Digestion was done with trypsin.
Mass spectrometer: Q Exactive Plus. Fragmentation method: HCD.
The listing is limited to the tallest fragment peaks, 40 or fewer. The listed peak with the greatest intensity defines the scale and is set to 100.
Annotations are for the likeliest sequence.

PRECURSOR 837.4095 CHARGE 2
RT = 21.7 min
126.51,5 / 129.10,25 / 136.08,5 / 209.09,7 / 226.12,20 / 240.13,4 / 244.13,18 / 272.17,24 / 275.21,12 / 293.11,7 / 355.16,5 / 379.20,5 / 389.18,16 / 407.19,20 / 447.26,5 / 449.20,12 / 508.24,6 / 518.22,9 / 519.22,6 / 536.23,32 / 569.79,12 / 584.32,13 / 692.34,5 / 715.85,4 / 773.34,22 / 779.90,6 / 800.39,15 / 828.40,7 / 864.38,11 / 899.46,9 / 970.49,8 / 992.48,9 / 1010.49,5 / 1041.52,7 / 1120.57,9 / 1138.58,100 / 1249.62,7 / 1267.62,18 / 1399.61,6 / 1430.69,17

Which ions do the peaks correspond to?
- y1-H2O, 129.10
- Y immonium, 136.08
- b2-H2O, 226.12
- int. PAA, 240.13
- b2, 244.13
- y2, 275.21
- int. YE, 293.11
- a3, 379.20
- b3-H2O, 389.18
- b3, 407.19
- y4, 447.26
- a4, 508.24
- b4-H2O, 518.22
- b4, 536.23
- y11 2+, 569.79
- y5, 584.32
- y13 2+, 715.85
- y14 2+, 779.90
- y7, 800.39
- p-H2O 2+, 828.40
- y8, 899.46
- y9, 970.49
- y10, 1041.52
- y11-H2O, 1120.57
- y11, 1138.58
- y12-H2O, 1249.62
- y12, 1267.62
- b13, 1399.61
- y13, 1430.69

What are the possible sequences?
DKYEPAAVSEHGDKK [99%]

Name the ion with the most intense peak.
m/z 1138.58 is labelled y11, which refers to the last 11 residues (PAAVSEHGDKK), charge 1+.